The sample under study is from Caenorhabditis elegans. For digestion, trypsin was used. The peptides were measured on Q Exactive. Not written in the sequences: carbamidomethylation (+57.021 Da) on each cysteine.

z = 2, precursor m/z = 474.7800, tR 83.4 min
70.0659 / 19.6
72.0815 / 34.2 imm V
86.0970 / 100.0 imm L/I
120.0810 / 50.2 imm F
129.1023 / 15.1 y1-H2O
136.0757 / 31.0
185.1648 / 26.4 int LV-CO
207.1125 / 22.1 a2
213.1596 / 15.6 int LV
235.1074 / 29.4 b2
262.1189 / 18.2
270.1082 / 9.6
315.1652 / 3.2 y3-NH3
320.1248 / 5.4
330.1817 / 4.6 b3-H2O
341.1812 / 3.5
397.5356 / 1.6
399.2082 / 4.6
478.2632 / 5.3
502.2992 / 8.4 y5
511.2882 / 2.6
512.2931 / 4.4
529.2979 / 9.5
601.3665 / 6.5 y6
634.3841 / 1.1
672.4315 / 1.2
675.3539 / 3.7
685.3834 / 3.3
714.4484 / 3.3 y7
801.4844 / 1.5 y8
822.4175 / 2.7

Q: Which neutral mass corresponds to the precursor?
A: 947.545 Da, from (m/z − 1.00728) × 2.

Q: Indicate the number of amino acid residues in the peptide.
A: Number of residues: 9.

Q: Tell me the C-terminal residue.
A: The residue is lysine (K).

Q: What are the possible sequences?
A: FSLVGIQGK, high, 99%

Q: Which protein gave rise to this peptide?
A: Calponin-homology (CH) domain-containing protein (plst-1, U4PMA7), residues 198 to 206.